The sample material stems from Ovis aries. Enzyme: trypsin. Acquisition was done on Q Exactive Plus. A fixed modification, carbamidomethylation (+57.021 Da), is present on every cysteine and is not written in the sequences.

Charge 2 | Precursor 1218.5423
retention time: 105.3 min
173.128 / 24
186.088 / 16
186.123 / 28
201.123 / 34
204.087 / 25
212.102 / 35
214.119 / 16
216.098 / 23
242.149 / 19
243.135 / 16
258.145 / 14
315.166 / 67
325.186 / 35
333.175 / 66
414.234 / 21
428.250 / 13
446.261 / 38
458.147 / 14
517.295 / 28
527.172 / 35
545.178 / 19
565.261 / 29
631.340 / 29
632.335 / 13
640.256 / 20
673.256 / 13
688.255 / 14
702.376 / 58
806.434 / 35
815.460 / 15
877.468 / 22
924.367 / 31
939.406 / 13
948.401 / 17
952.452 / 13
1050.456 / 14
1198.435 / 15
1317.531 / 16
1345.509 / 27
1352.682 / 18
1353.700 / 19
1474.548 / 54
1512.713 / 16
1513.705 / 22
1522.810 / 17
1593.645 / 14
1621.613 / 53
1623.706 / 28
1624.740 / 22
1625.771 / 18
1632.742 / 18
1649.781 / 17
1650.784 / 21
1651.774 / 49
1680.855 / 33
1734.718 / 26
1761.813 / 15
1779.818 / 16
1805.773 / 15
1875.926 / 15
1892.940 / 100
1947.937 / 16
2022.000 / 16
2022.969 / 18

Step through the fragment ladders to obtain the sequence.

The precursor ion (m/z 1218.5423, charge 2+) has a neutral mass of 2435.070 Da.

y ladder, starting at 19.018 for water plus a proton, read from the C-terminus:
y(n) 333.175: +314.157 = maybe K + W, or Q + W; order not shown
y(n) 446.261: +113.086 = L/I
y(n) 517.295: +71.034 = A
y(n) 631.340: +114.045 = N
y(n) 702.376: +71.036 = A
y(n) 815.460: +113.084 = L/I
y(n) 1352.682: +537.222 = a gap (residues unknown)
y(n) 1512.713: +160.031 = C(+57.02)
y(n) 1649.781: +137.068 = H
Intact peptide (MH+) less the final y ion: 786.30 = a gap (residues unknown)

b ions, from the N-terminus, starting at a proton (1.007):
b(n) 458.147: +457.140 = a gap (residues unknown)
b(n) 545.178: +87.031 = S
b(n) 924.367: +379.189 = a gap (residues unknown)
b(n) 1198.435: +274.068 = maybe C(+57.02) + N; order not shown
b(n) 1345.509: +147.074 = F
b(n) 1474.548: +129.039 = E
b(n) 1621.613: +147.065 = F

Between the cleavages of b 545.178 and y 1649.781, by the precursor mass: 242.13 = maybe E + L/I, or K + N; order not shown
Between the cleavages of b 1198.435 and y 1352.682, by the precursor mass: 114.03 = N

The steps fix [gap 457.140]S[gap 242.13]HCNFEFLANAL[gap 314.157], where a mass stands for residues that they leave open. I and L are not distinguished.

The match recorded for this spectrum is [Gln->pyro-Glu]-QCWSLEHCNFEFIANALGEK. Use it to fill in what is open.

457.140: [Gln->pyro-Glu]-QC[Carbamidomethyl]W, 457.142 by calculation
242.13: LE, 242.127 by calculation
314.157: GEK, 314.159 by calculation
Peptide mass: 2435.067 Da (calculated).

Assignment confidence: confident
Interpreted peaks:
315.166	y3-H2O
333.175	y3
702.376	y7
1474.548	b11
1621.613	b12
446.261	y4
527.172	b4-H2O
201.123	int SL
924.367	b7
631.340	y6
517.295	y5
1345.509	b10
1734.718	b13
173.128	int SL-CO
1513.705	y13 isotope
1650.784	y14 isotope
640.256	b5-H2O
242.149	int ALG
545.178	b4
1352.682	y12
1632.742	y14-NH3
1649.781	y14
243.135	int LE
186.088	int AN
1512.713	y13
1198.435	b9
815.460	y8
458.147	b3
258.145	y2-H2O
428.250	y4-H2O
673.256	b10++